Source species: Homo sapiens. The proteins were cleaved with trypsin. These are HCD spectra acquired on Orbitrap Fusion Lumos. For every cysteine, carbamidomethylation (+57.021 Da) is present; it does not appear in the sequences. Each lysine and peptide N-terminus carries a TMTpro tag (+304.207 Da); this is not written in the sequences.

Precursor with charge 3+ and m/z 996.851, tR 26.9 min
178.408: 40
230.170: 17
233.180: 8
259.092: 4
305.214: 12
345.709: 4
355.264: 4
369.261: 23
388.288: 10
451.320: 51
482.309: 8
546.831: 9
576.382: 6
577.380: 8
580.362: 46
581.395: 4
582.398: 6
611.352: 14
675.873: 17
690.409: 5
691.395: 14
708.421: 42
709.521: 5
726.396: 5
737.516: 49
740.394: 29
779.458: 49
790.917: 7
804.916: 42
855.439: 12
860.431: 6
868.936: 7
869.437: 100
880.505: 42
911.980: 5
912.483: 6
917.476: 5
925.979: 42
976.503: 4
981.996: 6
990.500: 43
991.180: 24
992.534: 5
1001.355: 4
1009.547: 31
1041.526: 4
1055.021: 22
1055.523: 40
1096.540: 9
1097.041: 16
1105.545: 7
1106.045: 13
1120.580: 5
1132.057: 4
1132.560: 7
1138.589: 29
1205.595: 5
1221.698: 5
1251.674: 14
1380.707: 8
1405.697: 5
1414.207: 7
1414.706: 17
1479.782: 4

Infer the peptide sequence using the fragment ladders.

A neutral mass of 2987.531 Da follows from the precursor at m/z 996.851 with charge 3+.

y series, read from the C-terminus, beginning at water plus a proton (19.018):
y1 451.320: +432.302 = K(+304.21)
y2 580.362: +129.042 = E
y3 708.421: +128.059 = Q
y4 779.458: +71.037 = A
y5 880.505: +101.047 = T
y6 1009.547: +129.042 = E
y7 1138.589: +129.042 = E
y8 1251.674: +113.085 = L/I
y9 1380.707: +129.033 = E
Going from the last y ion to the whole peptide (MH+): 1607.83 = a gap of unknown composition

b series, read from the N-terminus, beginning at a proton (1.007):
b1 737.516: +736.509 = K(+304.21) with the terminal +304.21
b? 1221.698: +484.182 = a gap of unknown composition
b? 1479.782: +258.084 = tentatively E + E

Between the cleavages of b 1479.782 and y 1380.707, by the precursor mass: 129.06 = E

Together the steps give K<484.182><258.084>EELEETAQEK, with each open stretch written as its mass. L stands for leucine or isoleucine, which have the same mass.

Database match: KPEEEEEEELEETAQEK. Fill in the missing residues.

PEEE accounts for the 484.182 gap (calc. 484.181).
EE accounts for the 258.084 gap (calc. 258.085).
The whole peptide comes to 2987.528 Da, against 2987.531 measured.

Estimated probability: 0.99
Fragment annotation: 259.09 = internal-EE | 305.21 = cleaved tag | 345.71 = y3-H2O(2+) | 369.26 = b1(2+) | 451.32 = y1 | 482.31 = b3(2+) | 546.83 = b4(2+) | 580.36 = y2 | 611.35 = b5(2+) | 675.87 = b6(2+) | 690.41 = y3-H2O | 691.40 = y3-NH3 | 708.42 = y3 | 709.52 = a1 | 737.52 = b1 | 740.39 = b7(2+) | 779.46 = y4 | 804.92 = b8(2+) | 860.43 = b9-H2O(2+) | 869.44 = b9(2+) | 880.51 = y5 | 925.98 = b10(2+) | 990.50 = b11(2+) | 991.18 = precursor-NH3(3+) | 1009.55 = y6 | 1055.02 = b12(2+) | 1055.52 = b12(2+) 13C | 1096.54 = b13-H2O(2+) | 1097.04 = b13-NH3(2+) | 1105.55 = b13(2+) | 1106.05 = b13(2+) 13C | 1120.58 = y7-H2O | 1132.06 = b14-H2O(2+) | 1132.56 = b14-NH3(2+) | 1138.59 = y7 | 1221.70 = b5 | 1251.67 = y8 | 1380.71 = y9 | 1479.78 = b7